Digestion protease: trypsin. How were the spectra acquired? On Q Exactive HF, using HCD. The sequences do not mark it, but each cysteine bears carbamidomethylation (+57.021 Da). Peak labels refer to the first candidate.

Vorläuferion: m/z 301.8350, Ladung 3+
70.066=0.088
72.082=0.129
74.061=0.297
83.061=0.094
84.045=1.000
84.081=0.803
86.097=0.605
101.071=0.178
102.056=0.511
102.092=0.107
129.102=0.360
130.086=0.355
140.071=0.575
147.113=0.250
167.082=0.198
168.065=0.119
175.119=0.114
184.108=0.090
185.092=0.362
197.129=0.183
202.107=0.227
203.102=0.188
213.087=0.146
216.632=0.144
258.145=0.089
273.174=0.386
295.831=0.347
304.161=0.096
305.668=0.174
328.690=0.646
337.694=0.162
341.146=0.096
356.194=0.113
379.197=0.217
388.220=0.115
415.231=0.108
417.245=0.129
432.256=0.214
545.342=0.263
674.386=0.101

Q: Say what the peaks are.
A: 74.061 -> y1++; 84.045 -> immonium E-H2O; 84.081 -> immonium K-NH3; 86.097 -> immonium L/I; 101.071 -> a1; 102.056 -> immonium E; 129.102 -> y1-H2O; 130.086 -> y1-NH3; 147.113 -> y1; 213.087 -> b2-NH3; 216.632 -> y3++; 258.145 -> y2-H2O; 273.174 -> y4++; 295.831 -> precursor-H2O+++; 305.668 -> b5-H2O++; 328.690 -> y5-H2O++; 337.694 -> y5++; 341.146 -> b3-H2O; 379.197 -> b6++; 388.220 -> y6++; 415.231 -> y3-NH3; 432.256 -> y3; 545.342 -> y4; 674.386 -> y5

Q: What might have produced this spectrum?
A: QTEIREK [99%]

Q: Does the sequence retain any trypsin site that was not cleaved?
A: 1; cleavage was missed after R5.

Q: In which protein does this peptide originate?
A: Large ribosomal subunit protein uL5A (rpl-11.1, Q94300, Caenorhabditis elegans), residues 7 to 13 (other genes whose proteins hold it: 1).